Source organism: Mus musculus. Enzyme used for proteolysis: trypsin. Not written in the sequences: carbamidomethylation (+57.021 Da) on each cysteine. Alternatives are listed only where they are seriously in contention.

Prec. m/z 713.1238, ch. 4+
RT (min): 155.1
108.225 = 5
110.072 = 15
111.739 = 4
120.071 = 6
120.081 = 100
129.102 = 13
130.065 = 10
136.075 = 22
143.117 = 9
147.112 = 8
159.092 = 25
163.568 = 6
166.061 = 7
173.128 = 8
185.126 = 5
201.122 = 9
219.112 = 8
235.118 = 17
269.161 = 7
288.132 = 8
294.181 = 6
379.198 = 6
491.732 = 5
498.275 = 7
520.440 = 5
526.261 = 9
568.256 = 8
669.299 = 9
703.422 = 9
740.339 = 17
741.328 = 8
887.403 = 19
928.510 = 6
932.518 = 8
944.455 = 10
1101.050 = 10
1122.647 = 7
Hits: {"EPLGFIKILEWFASIFAFATCGGFK": "90%"}
Formula: C140H201N29O33S
Monoisotopic mass: 2848.4662 Da
Backbone bonds with an ion: 6 of 24
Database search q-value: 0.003
Protein: Synaptophysin-like protein 1 (Sypl1, O09117)
Protein positions: 31-55
Peak identities:
147.112: y1
294.181: y2
568.256: y5
669.299: y6
740.339: y7
887.403: y8
129.102: y1-18
379.198: b4-18
526.261: b5-18
1122.647: b10-18
173.128: internal SI-28
201.122: internal SI
219.112: internal FA
120.081: imm. F
159.092: imm. W